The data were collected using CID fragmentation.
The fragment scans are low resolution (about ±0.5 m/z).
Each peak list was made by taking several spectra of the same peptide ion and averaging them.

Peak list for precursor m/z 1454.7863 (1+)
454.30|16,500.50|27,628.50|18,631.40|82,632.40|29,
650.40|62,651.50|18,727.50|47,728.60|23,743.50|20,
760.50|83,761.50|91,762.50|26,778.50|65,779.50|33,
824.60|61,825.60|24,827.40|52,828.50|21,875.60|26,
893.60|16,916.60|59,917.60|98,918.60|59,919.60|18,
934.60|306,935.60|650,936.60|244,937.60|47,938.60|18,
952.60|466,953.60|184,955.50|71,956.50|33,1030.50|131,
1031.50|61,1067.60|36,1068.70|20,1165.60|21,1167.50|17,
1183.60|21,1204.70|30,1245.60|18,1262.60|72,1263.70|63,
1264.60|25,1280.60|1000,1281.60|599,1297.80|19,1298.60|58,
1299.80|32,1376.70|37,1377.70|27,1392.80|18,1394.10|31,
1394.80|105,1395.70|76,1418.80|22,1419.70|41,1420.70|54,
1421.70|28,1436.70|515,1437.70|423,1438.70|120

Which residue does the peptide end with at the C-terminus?
That is arginine (R).

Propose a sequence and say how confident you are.
  IHHDQPVKPLDR, probability 0.99

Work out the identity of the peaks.
952.60: y8, 631.40: b5, 1280.60: b11, 934.60: y8-H2O, 935.60: y8-NH3, 1436.70: prec-H2O, 632.40: b5 isotope, 936.60: y8-NH3 isotope, 953.60: y8 isotope, 1281.60: b11 isotope

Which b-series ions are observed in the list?
b5 and b11.

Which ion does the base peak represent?
At m/z 1280.60: b11, corresponding to the first 11 residues (IHHDQPVKPLD), charge 1+.

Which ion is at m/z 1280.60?
The identity of the m/z 1280.60 peak is b11: the first 11 residues (IHHDQPVKPLD), charge 1+.